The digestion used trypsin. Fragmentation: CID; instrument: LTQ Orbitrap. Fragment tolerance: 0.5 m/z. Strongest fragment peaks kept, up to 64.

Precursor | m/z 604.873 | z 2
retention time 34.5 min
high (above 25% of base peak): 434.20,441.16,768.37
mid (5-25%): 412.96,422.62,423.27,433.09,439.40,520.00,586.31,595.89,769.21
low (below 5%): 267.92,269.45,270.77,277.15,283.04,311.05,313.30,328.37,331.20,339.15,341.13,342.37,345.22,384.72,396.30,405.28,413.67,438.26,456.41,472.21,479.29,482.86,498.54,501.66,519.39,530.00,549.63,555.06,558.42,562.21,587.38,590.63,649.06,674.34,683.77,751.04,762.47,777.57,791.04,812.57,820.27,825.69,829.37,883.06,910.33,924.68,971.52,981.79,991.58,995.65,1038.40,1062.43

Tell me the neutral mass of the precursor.
Multiplying (m/z − 1.00728) by 2 gives a neutral mass of 1207.731 Da.

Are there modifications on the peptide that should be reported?
The answer is no.

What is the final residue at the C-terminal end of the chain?
Lysine, K.

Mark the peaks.
331.20 y3 | 558.42 y6 | 768.37 y8 | 384.72 y8++ | 434.20 y9++ | 924.68 y10 | 441.16 b6 | 991.58 b12 | 1062.43 b13 | 423.27 b6-H2O | 412.96 a6 | 595.89 parent-H2O++ | 769.21 y8 M+1

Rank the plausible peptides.
GLGGGVPIGGIIAK
Confidence in the match: very high, 99%

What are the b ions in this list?
b6, b12 and b13.

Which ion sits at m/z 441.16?
The peak at m/z 441.16 is assigned to b6, which represents the first 6 residues (GLGGGV), charge 1+.

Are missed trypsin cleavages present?
Zero missed sites.